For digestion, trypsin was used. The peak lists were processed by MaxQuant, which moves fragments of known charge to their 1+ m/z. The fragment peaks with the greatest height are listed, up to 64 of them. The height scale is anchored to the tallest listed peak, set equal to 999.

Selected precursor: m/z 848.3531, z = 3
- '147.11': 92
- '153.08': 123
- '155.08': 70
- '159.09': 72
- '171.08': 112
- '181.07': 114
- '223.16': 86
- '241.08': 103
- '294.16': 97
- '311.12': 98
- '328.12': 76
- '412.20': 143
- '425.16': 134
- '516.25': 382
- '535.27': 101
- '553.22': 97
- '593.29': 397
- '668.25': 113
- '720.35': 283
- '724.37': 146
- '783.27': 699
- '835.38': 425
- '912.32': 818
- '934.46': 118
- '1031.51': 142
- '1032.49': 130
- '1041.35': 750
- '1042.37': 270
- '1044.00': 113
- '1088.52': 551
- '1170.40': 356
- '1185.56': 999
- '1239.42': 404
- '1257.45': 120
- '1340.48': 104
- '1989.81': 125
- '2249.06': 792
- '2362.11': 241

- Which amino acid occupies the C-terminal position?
  That is lysine (K).

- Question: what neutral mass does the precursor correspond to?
  Using (m/z − 1.00728) × 3, the mass is 2542.037 Da.

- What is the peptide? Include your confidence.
  [+42.0106]-MHNQDDEEESTPGPVDNAWAMK, probability 99%

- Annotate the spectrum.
  y11 at 1185.56, b7 at 912.32, b8 at 1041.35, b6 at 783.27, y10 at 1088.52, y7 at 835.38, b10-H2O at 1239.42, y11(2+) at 593.29, y9(2+) at 516.25, b9 at 1170.40, y6 at 720.35, y9 at 1031.51, b3 at 425.16, b10 at 1257.45, y8 at 934.46, b5 at 668.25, b11-H2O at 1340.48, y4 at 535.27, b2 at 311.12, b4 at 553.22, y1 at 147.11, imm(W) at 159.09, int. PG at 155.08

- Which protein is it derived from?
  KRR1 small subunit processome component (LOC113498520, A0A7E5W170, Trichoplusia ni), residues 1 to 22.

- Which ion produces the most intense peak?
  m/z 1185.56 is due to y11, that is, the last 11 residues (PGPVDNAWAMK), charge 1+.

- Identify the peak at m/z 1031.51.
  You are looking at y9 at m/z 1031.51, which corresponds to the last 9 residues (PVDNAWAMK), charge 1+.

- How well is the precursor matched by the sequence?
  The theoretical value, m/z 848.3532, yields a relative error of -0.1 ppm.